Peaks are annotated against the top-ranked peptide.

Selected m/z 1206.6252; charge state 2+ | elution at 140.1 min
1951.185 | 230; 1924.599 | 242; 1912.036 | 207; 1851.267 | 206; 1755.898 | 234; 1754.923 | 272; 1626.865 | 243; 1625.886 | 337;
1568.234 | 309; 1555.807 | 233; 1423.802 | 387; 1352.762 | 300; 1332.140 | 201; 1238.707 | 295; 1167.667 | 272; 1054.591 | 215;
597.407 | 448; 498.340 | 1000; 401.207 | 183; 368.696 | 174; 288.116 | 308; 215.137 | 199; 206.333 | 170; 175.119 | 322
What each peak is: y1+ 175.119; b3+ 288.116; b4+ 401.207; y4+ 498.340; y5+ 597.407; y9+ 1054.591; y10+ 1167.667; y11+ 1238.707; y12+ 1352.762; y13+ 1423.802; y15+ 1625.886; y16+ 1754.923
Candidates: {"ADTLGSLEAMANALQEAEVPILR": "high"}
Calculated monoisotopic mass: 2411.2366 Da
Intensity explained: 62%
Cleavages seen: 12 of 22
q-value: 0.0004
Protein match: Probable translation initiation factor IF-2 (infB, A0A8T5C3N7)
Measured neutral mass: 2411.236 Da

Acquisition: organism=Haloferax volcanii. Sample details: material: cytoplasmic extract, nickel affinity eluate; extract: His6-tag co-affinity isolation, tryptic digest. The enzyme used for digestion was trypsin. Peptides were fragmented with HCD and the spectra were recorded on LTQ Orbitrap Velos.